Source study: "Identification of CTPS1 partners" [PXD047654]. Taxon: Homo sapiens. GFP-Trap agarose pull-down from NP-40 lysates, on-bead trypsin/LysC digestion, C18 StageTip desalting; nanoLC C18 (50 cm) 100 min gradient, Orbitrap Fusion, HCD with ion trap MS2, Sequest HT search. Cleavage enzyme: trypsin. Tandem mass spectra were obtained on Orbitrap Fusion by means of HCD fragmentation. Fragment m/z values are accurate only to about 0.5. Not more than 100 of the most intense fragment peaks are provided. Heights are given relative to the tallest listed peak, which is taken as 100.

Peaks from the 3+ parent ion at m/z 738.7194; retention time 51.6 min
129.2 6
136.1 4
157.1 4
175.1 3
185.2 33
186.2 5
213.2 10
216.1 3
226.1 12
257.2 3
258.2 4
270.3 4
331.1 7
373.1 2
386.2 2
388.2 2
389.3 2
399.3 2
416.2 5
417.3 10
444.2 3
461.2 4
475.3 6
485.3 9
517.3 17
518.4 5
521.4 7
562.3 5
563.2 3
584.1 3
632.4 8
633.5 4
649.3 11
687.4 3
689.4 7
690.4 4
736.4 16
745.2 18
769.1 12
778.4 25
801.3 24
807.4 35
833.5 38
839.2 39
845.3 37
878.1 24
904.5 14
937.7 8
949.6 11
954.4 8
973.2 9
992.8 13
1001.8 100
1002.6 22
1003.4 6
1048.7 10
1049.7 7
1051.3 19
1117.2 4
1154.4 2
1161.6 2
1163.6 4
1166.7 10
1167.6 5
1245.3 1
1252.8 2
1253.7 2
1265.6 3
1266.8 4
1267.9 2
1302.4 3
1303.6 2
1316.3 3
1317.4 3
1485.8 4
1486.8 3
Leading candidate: LVGYTVRFDDVTSEDTRIK
P(correct): 99%
Calculated monoisotopic mass: 2213.1328 Da
Precursor mass error: +1.6 ppm
Matched intensity: 39%
Bonds covered: 9 of 18
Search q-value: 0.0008
Order not fixed by the main ion series: Y4-D9, T12-E14, R17-K19
Annotated peaks: 416.2 y3, 517.3 y4, 632.4 y5, 949.6 y8, 475.3 y8++, 1048.7 y9, 1163.6 y10, 973.2 y16++, 649.3 y16+++, 1001.8 y17++, 1051.3 y18++, 213.2 b2, 270.3 b3, 1166.7 b10, 584.1 b10++, 1265.6 b11, 129.2 y1-H2O, 992.8 y17-H2O++, 185.2 a2, 136.1 immonium Y, 518.4 y4 M+1, 1049.7 y9 M+1, 1167.6 b10 M+1